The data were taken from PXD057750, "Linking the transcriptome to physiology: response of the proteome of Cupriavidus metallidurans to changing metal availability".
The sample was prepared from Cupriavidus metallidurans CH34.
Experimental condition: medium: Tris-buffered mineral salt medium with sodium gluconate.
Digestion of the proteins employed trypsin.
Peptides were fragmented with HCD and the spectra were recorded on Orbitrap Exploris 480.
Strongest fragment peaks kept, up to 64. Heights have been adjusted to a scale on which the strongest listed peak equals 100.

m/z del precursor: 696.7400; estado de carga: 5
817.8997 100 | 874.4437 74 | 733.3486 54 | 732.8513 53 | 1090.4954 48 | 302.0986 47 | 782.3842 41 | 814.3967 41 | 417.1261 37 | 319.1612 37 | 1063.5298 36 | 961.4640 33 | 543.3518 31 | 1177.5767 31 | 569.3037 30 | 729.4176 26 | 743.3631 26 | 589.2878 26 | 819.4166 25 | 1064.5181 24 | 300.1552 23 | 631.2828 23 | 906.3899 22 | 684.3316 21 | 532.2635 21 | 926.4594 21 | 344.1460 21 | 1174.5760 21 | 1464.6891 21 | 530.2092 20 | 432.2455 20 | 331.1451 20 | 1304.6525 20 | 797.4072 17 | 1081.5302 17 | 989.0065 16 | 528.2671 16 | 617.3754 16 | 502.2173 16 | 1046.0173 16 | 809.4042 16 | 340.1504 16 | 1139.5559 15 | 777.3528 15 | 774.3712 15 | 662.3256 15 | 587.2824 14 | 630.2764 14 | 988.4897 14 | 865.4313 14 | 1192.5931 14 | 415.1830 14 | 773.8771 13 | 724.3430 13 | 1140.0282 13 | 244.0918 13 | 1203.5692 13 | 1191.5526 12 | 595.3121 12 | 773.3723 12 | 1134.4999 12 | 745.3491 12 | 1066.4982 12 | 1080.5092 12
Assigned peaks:
- 319.16: y3 +DGK
- 432.25: y4 +L
- 569.30: y5 +H
- 684.33: y6 +D
- 797.41: y7 +I
- 926.46: y8 +E
- 1063.53: y9 +H
- 532.26: y9^2+
- 1304.65: y11 +IQ
- 1464.69: y12 +C(+57.02)
- 732.85: y12^2+
- 782.38: y13^2+ +V
- 817.90: y14^2+ +A
- 874.44: y15^2+ +L
- 988.49: y17^2+ +DL
- 1046.02: y18^2+ +D
- 1081.53: y19^2+ +A
- 300.16: b3 +ALD
- 743.36: b7
- 814.40: b8 +A
- 961.46: b9 +F
- 1090.50: b10 +E
- 587.28: y10-H2O^2+
- 724.34: y12-NH3^2+
- 773.37: y13-H2O^2+
- 773.88: y13-NH3^2+
- 865.43: y15-H2O^2+
- 302.10: DAD internal
- 331.15: AVC(+57.02) internal
- 344.15: DDL internal
- 415.18: LDAD internal
- 417.13: DADD internal
- 733.35: y12^2+ 13C
Proposed peptide: ALDEKGEAFELDADDLLAVC(+57.02)IQHEIDHLDGK (secure, 99%)
Molecular formula: C150H235N39O54S | Mass error: +2.1 ppm | Explained intensity: 65% | Cleavages seen: 20 of 30 | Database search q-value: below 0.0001 | From protein: Peptide deformylase (def, Q1LHD9) | Protein's organism: Cupriavidus metallidurans | Precursor neutral mass: 3478.664 Da | Order not fixed by the main ion series: A1-D3, E4-E7, L11-D12, D15-L16, I21-Q22, D29-K31